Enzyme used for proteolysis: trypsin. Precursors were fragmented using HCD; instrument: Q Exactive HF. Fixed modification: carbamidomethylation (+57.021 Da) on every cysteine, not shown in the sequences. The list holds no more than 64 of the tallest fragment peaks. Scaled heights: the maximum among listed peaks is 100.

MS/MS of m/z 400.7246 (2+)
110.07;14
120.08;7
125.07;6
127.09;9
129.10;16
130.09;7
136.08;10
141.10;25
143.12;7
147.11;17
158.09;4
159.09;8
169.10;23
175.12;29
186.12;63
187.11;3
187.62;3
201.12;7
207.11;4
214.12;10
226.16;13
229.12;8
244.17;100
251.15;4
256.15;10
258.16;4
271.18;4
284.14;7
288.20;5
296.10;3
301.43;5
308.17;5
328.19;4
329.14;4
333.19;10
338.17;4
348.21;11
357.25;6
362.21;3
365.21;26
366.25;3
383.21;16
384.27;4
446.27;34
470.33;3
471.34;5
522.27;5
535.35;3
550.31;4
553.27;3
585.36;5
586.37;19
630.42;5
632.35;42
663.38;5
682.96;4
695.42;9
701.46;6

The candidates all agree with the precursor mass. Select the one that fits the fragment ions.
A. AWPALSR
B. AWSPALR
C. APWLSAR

Option C. The counts of b and y ions that match are 3 for A, 3 for B and 6 for C.

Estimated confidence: 0.95
Assignments: 175.12 = y1+, 333.19 = y3+, 446.27 = y4+, 632.35 = y5+, 365.21 = y6++, 169.10 = b2+, 158.09 = y1-NH3+, 308.17 = y5-NH3++, 141.10 = a2+, 159.09 = Imm-W